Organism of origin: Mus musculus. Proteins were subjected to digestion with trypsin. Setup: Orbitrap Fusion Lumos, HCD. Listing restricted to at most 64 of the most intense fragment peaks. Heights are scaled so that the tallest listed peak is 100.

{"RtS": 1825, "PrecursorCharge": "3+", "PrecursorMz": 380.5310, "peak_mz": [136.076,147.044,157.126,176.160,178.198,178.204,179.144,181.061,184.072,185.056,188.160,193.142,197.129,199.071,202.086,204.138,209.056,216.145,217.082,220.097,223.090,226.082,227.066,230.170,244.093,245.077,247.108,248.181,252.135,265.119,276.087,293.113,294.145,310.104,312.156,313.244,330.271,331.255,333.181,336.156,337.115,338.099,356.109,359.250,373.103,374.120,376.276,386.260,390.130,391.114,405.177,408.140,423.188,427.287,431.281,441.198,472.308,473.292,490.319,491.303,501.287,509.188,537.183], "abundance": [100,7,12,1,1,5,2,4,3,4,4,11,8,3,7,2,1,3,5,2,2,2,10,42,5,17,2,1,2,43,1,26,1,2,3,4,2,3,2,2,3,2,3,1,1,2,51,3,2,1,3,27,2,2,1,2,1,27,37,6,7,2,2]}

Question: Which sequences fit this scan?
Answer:
1. YEDEINK[+229.1629] (very strong, 98%)

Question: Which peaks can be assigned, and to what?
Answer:
376.276,y(1)
490.319,y(2)
293.113,b(2)
408.140,b(3)
537.183,b(4)
359.250,y(1)-NH3
472.308,y(2)-H2O
473.292,y(2)-NH3
390.130,b(3)-H2O
265.119,a(2)
509.188,a(4)
217.082,ED-CO internal
227.066,ED-H2O internal
245.077,ED internal
356.109,EDE-H2O internal
374.120,EDE internal
136.076,immonium Y
230.170,whole tag

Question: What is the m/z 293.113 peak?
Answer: m/z 293.113 is due to b(2), that is, the first 2 residues (YE), charge 1+.

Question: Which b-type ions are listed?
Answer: b2, b3 and b4.